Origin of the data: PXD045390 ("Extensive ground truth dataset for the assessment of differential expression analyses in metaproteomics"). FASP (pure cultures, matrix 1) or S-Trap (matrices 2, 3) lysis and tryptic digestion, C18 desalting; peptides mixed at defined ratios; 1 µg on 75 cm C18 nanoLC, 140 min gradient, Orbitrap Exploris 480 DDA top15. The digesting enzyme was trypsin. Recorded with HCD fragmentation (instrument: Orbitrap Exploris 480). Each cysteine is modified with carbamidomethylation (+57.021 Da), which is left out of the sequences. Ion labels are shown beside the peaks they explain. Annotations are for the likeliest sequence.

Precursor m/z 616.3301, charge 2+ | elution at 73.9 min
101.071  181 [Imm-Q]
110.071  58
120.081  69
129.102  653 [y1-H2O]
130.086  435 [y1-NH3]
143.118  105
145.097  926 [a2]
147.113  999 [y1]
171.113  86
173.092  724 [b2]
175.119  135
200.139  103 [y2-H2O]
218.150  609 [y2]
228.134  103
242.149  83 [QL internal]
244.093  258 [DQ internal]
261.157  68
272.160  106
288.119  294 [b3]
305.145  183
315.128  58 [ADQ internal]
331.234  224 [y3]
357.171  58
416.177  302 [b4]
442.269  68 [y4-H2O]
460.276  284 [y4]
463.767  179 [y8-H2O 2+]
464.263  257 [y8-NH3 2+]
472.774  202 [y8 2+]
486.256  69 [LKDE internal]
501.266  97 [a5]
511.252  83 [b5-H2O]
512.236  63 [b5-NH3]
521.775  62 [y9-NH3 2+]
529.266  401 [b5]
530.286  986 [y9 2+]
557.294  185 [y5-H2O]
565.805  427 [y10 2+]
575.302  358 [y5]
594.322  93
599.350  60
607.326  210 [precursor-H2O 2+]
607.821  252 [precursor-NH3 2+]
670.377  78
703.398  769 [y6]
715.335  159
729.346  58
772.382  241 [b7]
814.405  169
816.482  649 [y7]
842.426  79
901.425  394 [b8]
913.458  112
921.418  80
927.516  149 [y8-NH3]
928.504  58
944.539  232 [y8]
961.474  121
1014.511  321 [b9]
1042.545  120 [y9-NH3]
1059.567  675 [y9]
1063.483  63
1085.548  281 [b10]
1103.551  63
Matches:
1. TADQLKDELAK	confident
Monoisotopic mass: 1230.6456 Da
Error: +0.1 ppm
Intensity explained: 86%
Bond coverage: 10 of 10
Cleavage: one end was not made by the enzyme
Residues whose order the peaks leave open: none